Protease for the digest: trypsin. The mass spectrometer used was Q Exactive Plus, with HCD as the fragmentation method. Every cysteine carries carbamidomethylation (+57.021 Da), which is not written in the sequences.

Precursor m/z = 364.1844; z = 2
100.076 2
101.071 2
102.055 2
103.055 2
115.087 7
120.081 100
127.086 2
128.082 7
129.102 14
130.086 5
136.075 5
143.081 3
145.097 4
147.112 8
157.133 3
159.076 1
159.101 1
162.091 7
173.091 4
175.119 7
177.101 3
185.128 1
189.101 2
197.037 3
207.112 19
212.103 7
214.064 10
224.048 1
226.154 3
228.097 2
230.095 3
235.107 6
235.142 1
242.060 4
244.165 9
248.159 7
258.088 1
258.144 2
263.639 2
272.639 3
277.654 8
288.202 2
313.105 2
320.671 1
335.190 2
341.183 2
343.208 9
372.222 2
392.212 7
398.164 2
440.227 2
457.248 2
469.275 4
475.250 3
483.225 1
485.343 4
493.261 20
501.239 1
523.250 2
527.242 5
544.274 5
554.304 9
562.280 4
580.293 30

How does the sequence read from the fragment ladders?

The neutral mass calculated from the precursor m/z 364.1844 and charge 2+ is 726.354 Da.

Stepping through the y ions from the C-terminus, beginning from water plus a proton (19.018):
y1 147.112: +128.094 = K
y2 248.159: +101.047 = T
y3 335.190: +87.031 = S
y4 392.212: +57.022 = G
y5 493.261: +101.049 = T
y6 580.293: +87.032 = S
Last y -> MH+ (whole peptide): 147.07 = F

The peptide FSTGSTK is the match, with a theoretical mass of 726.355 Da.

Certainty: 99%
What each peak is: F immonium 120.081, y6 580.293, y5 493.261, a2 207.112, y1-H2O 129.102, y1 147.112, y4 392.212, y2 248.159, b2 235.107, y1-NH3 130.086, y6-H2O 562.280, y5-H2O 475.250, y3 335.190, TG internal 159.076